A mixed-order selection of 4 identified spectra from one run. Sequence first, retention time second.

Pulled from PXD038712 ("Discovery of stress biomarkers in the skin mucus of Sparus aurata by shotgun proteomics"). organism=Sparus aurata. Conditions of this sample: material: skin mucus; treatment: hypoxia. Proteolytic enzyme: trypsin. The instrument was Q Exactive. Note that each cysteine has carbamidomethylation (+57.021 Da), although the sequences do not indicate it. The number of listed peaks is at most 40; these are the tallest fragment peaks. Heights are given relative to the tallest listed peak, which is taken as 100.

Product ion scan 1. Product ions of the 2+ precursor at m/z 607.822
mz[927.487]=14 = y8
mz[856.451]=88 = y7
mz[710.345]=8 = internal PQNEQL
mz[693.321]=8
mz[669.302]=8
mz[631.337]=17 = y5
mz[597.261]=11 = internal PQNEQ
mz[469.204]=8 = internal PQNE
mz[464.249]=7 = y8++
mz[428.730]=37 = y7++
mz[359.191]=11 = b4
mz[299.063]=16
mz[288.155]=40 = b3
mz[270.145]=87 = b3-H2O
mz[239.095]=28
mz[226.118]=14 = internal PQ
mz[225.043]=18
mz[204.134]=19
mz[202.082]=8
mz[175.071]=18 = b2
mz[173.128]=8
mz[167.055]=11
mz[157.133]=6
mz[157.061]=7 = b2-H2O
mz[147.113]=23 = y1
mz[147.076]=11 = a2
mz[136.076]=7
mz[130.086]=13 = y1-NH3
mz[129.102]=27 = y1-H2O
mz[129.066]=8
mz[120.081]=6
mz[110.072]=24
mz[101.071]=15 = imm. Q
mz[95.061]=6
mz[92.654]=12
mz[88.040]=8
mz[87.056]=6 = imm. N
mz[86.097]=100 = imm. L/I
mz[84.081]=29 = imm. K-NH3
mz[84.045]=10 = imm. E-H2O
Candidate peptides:
- SSLAPQNEQLK, probability 99%
Eluted at 27.0 min

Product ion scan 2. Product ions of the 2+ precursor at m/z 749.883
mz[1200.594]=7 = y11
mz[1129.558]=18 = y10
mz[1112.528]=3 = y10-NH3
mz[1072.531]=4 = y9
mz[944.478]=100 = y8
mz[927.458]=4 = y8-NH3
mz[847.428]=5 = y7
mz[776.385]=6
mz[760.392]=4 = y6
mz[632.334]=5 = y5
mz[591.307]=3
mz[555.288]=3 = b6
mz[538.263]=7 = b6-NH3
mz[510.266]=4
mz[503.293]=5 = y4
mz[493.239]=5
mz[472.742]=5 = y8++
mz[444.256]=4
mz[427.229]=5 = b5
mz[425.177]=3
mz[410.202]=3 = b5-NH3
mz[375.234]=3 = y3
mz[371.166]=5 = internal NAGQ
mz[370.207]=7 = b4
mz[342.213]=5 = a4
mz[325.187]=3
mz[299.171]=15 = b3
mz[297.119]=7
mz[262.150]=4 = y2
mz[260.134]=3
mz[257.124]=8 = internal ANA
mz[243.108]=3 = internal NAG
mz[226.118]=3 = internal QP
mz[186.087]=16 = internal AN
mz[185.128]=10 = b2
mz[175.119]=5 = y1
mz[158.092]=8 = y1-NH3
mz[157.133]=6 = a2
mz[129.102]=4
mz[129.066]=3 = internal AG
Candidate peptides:
- LANAGQPSQEQLSR, probability 99%
Eluted at 25.4 min

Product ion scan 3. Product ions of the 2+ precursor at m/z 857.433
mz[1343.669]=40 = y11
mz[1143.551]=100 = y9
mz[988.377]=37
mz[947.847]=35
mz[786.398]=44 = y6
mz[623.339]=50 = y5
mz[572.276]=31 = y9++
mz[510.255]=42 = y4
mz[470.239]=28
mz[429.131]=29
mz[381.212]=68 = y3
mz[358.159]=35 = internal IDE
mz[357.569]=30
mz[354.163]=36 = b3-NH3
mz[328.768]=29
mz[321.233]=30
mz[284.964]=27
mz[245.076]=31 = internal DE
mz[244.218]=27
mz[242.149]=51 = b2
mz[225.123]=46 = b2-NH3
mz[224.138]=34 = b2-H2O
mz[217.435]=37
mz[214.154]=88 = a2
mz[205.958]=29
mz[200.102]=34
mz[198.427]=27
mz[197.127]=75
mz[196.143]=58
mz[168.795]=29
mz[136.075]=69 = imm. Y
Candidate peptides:
- QLESIDELYLEYAK, probability 99%
Eluted at 127.0 min

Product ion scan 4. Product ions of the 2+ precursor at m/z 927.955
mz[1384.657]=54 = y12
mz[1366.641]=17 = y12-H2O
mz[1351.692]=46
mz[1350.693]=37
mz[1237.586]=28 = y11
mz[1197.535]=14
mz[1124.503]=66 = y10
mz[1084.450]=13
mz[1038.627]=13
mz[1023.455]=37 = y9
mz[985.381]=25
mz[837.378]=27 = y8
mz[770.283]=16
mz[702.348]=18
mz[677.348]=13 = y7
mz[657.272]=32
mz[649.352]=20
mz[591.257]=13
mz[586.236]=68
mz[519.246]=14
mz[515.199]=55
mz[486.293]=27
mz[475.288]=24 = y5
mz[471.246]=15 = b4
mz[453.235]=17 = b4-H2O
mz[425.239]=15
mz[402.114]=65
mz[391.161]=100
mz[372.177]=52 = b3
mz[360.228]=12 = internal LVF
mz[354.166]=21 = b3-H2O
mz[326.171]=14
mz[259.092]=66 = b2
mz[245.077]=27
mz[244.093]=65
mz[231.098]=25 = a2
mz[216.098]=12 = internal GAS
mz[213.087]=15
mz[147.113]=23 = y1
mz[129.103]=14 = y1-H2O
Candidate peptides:
- EELVFLTWCSDGASIK, probability 99%
Likely interfering peptide: NEFIPTNFEIYPLEK (2+), giving b2 244.093, b3 391.161, y4 486.293, y5 649.352, b6 702.348, y11 1350.693
Eluted at 135.0 min